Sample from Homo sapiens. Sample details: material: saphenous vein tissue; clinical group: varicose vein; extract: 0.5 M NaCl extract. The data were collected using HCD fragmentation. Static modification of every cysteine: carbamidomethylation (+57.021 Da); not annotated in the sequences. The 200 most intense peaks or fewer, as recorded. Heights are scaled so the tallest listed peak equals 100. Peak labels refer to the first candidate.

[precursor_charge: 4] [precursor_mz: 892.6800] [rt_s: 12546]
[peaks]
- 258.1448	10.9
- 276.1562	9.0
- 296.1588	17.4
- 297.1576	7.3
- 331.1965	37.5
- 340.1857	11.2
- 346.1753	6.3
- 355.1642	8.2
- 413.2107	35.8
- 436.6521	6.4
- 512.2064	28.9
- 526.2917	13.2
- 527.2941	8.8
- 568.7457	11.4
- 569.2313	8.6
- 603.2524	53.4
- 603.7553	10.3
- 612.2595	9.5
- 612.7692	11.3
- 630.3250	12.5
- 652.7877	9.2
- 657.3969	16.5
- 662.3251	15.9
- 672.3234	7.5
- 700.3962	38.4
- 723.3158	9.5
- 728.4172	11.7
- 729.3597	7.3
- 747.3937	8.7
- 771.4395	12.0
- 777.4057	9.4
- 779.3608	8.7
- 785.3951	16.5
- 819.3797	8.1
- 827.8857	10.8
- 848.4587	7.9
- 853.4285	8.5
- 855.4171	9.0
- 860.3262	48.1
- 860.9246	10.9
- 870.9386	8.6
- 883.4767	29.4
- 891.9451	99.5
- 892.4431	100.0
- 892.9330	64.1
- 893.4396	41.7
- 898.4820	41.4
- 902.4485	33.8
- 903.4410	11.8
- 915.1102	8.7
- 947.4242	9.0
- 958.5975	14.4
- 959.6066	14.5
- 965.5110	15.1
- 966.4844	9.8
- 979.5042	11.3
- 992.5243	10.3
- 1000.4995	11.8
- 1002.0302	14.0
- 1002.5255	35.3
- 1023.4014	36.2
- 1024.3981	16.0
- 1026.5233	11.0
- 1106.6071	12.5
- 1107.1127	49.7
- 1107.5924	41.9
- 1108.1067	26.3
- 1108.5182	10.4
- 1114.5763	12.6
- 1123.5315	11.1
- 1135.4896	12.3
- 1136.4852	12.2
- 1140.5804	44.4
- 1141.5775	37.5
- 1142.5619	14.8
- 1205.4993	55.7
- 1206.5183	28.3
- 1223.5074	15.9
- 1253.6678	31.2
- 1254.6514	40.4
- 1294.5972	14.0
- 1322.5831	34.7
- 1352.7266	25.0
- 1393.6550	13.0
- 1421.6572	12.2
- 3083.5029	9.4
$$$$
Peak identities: 276.1562 is y2, 413.2107 is y3, 526.2917 is y4, 785.3951 is y6, 898.4820 is y7, 1026.5233 is y8, 1140.5804 is y9, 1253.6678 is y10, 1352.7266 is y11, 965.5110 is y16 2+, 1108.5182 is b18 2+, 258.1448 is y2-H2O, 1123.5315 is y9-NH3, 527.2941 is y4 isotope, 1141.5775 is y9 isotope
Rank 1: (+43.01)-CKHPEAKRMPCAEDYLSVVLNQLCVLHEK
Probability correct: 90%
Mods: carbamylation on the N-terminus; Monoisotopic mass: 3566.7255 Da; Precursor mass error: -9.7 ppm; Source protein: Albumin (ALB, P02768); Location: 462-490; Stretches of unproven order: C1-E13, D14-V18, C24-V25, E28-K29